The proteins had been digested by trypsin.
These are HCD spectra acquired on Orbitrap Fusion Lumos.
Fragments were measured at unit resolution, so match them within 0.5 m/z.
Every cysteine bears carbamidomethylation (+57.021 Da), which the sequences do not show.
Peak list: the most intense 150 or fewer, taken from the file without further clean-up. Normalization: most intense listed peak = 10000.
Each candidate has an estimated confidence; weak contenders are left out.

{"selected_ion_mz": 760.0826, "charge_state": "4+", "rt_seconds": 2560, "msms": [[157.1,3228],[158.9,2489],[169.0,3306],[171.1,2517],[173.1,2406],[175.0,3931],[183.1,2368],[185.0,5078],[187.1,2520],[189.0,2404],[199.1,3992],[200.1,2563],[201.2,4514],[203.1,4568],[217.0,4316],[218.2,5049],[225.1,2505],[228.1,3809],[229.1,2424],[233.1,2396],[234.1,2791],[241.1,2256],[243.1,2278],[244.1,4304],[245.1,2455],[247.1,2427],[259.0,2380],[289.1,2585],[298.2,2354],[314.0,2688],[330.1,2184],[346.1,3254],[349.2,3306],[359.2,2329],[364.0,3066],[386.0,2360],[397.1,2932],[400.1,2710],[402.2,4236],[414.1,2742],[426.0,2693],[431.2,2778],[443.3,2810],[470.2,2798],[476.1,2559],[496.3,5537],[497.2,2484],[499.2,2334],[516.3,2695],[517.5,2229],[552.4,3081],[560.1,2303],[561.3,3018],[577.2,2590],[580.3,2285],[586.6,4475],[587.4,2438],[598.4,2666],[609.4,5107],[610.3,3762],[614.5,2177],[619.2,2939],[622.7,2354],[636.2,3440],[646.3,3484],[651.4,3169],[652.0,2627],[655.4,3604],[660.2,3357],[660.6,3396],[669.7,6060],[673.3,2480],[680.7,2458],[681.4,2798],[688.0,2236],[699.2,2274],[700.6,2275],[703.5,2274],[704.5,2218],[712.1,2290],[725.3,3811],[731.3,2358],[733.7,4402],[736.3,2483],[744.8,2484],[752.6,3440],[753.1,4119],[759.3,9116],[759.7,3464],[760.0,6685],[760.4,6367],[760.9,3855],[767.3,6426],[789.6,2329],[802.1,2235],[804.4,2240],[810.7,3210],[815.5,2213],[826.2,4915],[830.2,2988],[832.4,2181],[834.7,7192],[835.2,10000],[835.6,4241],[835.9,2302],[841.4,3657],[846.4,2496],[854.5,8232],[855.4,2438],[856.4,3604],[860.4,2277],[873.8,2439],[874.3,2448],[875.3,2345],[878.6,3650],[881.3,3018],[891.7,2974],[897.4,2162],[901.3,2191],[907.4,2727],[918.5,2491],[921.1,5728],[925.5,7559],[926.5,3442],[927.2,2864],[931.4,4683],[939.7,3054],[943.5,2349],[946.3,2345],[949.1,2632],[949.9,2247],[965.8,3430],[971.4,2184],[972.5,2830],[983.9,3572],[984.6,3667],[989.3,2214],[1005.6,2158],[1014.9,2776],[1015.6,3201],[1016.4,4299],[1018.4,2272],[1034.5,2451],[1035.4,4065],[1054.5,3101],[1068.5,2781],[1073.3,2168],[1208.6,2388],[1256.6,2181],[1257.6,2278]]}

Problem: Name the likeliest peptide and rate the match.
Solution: RKDSSEESDSSEESDIDSEASSALFMAK, 0.99

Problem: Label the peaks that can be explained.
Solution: y2 (218.2), y3 (349.2), b4-NH3 (470.2), y4 (496.3), y4 13C (497.2), b10 2+ (561.3), y5 (609.4), y7 (767.3), b7 (832.4), b15 2+ (835.2), y8 (854.5), y8 13C (855.4), y9 (925.5), y9 13C (926.5), b17 2+ (949.1), b9 (1034.5), y10 (1054.5), b11 (1208.6), y12 (1256.6)

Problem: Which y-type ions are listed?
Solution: y2, y3, y4, y5, y7, y8, y9, y10 and y12.

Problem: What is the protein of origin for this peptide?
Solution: General transcription factor IIF subunit 1 (GTF2F1, P35269), residues 338 to 365.

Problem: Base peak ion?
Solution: That peak, m/z 835.2, is b15 2+: the first 15 residues (RKDSSEESDSSEESD), charge 2+.